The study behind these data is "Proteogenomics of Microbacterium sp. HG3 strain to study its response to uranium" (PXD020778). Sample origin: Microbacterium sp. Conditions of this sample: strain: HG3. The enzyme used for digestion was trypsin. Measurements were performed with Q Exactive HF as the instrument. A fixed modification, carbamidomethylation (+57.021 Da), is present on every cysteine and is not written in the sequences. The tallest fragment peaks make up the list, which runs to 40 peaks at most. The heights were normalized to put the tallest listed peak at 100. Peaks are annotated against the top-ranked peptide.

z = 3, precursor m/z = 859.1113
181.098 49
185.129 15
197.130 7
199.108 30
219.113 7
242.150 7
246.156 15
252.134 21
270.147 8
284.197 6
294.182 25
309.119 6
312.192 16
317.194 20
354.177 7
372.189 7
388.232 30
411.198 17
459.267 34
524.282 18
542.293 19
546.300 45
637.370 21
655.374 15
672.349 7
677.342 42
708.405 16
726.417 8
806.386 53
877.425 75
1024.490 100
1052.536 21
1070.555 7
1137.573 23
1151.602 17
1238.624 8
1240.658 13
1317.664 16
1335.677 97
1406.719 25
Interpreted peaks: y2 +AR (246.156) | y3 +A (317.194) | y4 +A (388.232) | y5 +A (459.267) | y6 +S (546.300) | y7 +M (677.342) | y8 +E (806.386) | y9 +A (877.425) | y10 +F (1024.490) | y11 +I (1137.573) | y12 +T (1238.624) | y13 +P (1335.677) | y14 +A (1406.719) | b5 (372.189) | b7 +GL (542.293) | b8 +L (655.374) | b9 +A (726.417) | b13 (1070.555) | b15 +VA (1240.658) | y13-18 (1317.664) | b5-18 (354.177) | b6-18 (411.198) | b7-18 (524.282) | b8-18 (637.370) | b9-18 (708.405) | b13-18 (1052.536) | b14-18 (1151.602) | int PT-18 (181.098) | int LA (185.129) | int PT (199.108) | int FA (219.113) | int AGL (242.150) | int APT-18 (252.134) | int APT (270.147) | int GLL (284.197) | int PTI-18 (294.182) | int PTI (312.192)
Sequence: TAAGAGLLAADGTVAPTIFAEMSAAAAR 99%
Modified residues: none
Molecular formula: C111H183N31O37S
Precursor error: +0.3 ppm
Matched intensity: 98%
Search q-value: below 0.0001
Precursor neutral mass: 2574.312 Da